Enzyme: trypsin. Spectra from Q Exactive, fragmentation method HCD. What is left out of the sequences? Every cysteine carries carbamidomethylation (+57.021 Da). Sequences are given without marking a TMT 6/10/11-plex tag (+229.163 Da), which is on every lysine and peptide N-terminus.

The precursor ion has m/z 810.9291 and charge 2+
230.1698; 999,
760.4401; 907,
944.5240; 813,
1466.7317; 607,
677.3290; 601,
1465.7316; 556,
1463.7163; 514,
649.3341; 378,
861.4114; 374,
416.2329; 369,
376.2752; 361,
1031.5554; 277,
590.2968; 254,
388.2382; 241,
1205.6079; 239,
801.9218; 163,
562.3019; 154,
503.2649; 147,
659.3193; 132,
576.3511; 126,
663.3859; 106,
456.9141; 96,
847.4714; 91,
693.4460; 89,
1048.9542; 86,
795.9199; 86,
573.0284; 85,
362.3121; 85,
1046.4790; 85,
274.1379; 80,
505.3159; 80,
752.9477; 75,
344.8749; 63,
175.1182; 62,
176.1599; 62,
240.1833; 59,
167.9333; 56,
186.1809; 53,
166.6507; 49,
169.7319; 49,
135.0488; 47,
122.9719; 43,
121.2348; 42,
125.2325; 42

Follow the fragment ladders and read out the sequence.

Neutral mass 1619.844 Da (precursor m/z 810.9291, 2+).

The y ladder begins at 19.018 (water plus a proton) and is read from the C-terminus:
y1 376.2752: +357.2574 = K(+229.16)
y2 505.3159: +129.0407 = E
y3 576.3511: +71.0352 = A
y4 663.3859: +87.0348 = S
y5 760.4401: +97.0542 = P
y6 847.4714: +87.0313 = S
y7 944.5240: +97.0526 = P
y8 1031.5554: +87.0314 = S
y10 1205.6079: +174.0525 = tentatively S + S
Intact peptide (MH+) less the final y ion: 415.24 = a gap that fits W, or A + D, or E + G, after taking off the terminal +229.16 (order open)

b series | from N-terminus | start H+ (1.007):
b(n) 416.2329: +415.2256 = a gap that fits W, or A + D, or E + G, after taking off the terminal +229.16 (order open)
b(n) 503.2649: +87.0320 = S
b(n) 590.2968: +87.0319 = S
b(n) 677.3290: +87.0322 = S
b(n) 861.4114: +184.0824 = a gap that fits P + S (order open)

The steps fix (415.2256 Da)SSSPSPSAEK, where a mass stands for residues that they leave open.

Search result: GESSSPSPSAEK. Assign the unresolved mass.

415.2256: (+229.16)-GE, 415.227 by calculation
The peptide's calculated mass is 1619.841 Da.

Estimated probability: 0.99
Annotated peaks: 230.1698 [intact tag], 376.2752 [y1], 388.2382 [a2], 416.2329 [b2], 503.2649 [b3], 505.3159 [y2], 562.3019 [a4], 576.3511 [y3], 590.2968 [b4], 649.3341 [a5], 659.3193 [b5-18], 663.3859 [y4], 677.3290 [b5], 760.4401 [y5], 801.9218 [precursor-18(2+)], 847.4714 [y6], 861.4114 [b7], 944.5240 [y7], 1031.5554 [y8], 1205.6079 [y10]